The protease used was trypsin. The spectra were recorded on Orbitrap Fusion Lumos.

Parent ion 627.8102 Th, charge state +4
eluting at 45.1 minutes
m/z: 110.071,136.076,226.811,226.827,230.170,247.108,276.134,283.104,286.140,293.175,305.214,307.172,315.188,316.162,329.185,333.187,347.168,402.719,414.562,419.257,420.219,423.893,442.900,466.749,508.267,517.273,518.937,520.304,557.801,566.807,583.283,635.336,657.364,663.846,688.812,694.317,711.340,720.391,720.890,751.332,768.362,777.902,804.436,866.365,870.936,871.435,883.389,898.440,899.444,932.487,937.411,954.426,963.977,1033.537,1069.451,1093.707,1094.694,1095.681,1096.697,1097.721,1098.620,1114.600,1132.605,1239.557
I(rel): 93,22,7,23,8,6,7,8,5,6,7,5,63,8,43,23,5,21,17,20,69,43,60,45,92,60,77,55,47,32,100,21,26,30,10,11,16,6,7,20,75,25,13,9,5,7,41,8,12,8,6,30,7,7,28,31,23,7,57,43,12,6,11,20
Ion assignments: 110.07 = imm. H; 136.08 = imm. Y; 276.13 = int FQ; 286.14 = int GLD; 305.21 = tag ion; 316.16 = y3-NH3; 329.19 = b3++; 333.19 = y3; 347.17 = y6-H2O++; 402.72 = b4++; 419.26 = b1; 420.22 = y4; 423.89 = b8+++; 442.90 = b9+++; 466.75 = b5++; 508.27 = b6-H2O++; 517.27 = b6++; 518.94 = b11+++; 520.30 = b2; 557.80 = b7-H2O++; 566.81 = b7++; 583.28 = y5; 635.34 = b8++; 657.36 = b3; 663.85 = b9++; 688.81 = y13++; 694.32 = y6-NH3; 711.34 = y6; 720.39 = b10++; 720.89 = b10++ 13C; 751.33 = y7-NH3; 768.36 = y7; 777.90 = b11++; 804.44 = b4; 866.37 = y8-NH3; 870.94 = b13++; 871.44 = b13++ 13C; 883.39 = y8; 899.44 = b14++; 932.49 = b5; 954.43 = y9; 1033.54 = b6; 1069.45 = y10; 1114.60 = b7-H2O; 1132.61 = b7; 1239.56 = y12
Putative peptide: [TMTpro]-NTHFQTVHGLDADGQYSSAR, near certain, 99%
Modifications: a TMTpro tag on the N-terminus; Molecular formula: C101[13C]7H163N31[15N]2O36; Theoretical neutral mass: 2507.2114 Da; Intensity explained: 80%; Backbone bonds with an ion: 17 of 19; Order not shown by the fragments: S18-R20